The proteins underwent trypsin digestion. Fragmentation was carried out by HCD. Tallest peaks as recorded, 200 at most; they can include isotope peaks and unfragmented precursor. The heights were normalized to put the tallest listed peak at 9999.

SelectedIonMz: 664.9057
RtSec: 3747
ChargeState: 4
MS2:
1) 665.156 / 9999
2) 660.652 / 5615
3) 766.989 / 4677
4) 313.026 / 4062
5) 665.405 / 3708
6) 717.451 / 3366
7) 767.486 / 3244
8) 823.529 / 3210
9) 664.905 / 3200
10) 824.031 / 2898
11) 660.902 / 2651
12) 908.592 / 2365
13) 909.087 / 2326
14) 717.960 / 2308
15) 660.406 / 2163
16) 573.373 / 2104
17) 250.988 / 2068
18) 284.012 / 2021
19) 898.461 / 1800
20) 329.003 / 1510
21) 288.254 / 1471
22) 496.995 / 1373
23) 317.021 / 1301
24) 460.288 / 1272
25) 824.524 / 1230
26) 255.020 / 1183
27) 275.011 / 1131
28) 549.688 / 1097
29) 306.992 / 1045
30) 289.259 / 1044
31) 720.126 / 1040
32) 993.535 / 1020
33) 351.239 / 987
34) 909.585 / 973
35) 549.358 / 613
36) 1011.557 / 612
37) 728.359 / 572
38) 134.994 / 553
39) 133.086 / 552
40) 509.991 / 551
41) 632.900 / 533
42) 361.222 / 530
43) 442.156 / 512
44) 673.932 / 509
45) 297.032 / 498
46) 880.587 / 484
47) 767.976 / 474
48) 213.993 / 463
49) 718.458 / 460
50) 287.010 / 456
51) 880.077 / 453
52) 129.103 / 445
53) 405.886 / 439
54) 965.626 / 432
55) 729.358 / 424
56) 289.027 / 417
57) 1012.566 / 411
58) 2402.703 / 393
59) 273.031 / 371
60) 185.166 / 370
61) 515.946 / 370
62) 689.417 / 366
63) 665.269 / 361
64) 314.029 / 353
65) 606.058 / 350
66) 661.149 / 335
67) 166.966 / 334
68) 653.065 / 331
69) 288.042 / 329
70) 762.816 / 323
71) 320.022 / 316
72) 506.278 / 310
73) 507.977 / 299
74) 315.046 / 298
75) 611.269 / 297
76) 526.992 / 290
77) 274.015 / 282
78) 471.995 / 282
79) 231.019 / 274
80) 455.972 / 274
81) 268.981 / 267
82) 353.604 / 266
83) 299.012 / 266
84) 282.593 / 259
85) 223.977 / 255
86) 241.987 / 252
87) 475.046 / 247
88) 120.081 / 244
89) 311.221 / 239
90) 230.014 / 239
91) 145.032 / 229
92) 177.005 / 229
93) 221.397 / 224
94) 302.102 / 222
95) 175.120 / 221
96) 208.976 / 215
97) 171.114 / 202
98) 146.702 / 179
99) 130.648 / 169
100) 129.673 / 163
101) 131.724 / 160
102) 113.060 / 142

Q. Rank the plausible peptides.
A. EGANKEVLGILVSYRVKVKLVVSR
Probability correct: 99%
Could also be: none found

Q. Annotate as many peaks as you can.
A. 175.120 y1 | 361.222 y3 | 460.288 y4 | 573.373 y5 | 351.239 y6²⁺ | 673.932 y11²⁺ | 717.451 y12²⁺ | 766.989 y13²⁺ | 823.529 y14²⁺ | 549.358 y14³⁺ | 880.077 y15²⁺ | 908.592 y16²⁺ | 606.058 y16³⁺ | 728.359 b7 | 898.461 b9 | 1011.557 b10 | 506.278 b10²⁺ | 611.269 b6-H2O | 993.535 b10-H2O | 660.406 parent-H2O⁴⁺ | 660.652 parent-NH3⁴⁺ | 664.905 parent⁴⁺ | 171.114 internal-LG | 549.688 y14³⁺ M+1 | 660.902 parent-NH3⁴⁺ M+1 | 661.149 parent-NH3⁴⁺ M+2 | 729.358 b7 M+1 | 767.486 y13²⁺ M+1 | 824.031 y14²⁺ M+1 | 880.587 y15²⁺ M+1 | 909.087 y16²⁺ M+1 | 909.585 y16²⁺ M+2 | 1012.566 b10 M+1

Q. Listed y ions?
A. y1, y3, y4, y5, y6, y11, y12, y13, y14, y15 and y16.

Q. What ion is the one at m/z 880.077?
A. m/z 880.077 is assigned as y15²⁺, that is, the last 15 residues (ILVSYRVKVKLVVSR), charge 2+.

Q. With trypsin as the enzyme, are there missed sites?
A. The peptide has 4, after K5, R15, K17 and K19.

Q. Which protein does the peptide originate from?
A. Beta-arrestin-2 (ARRB2, P32121), residues 309 to 332.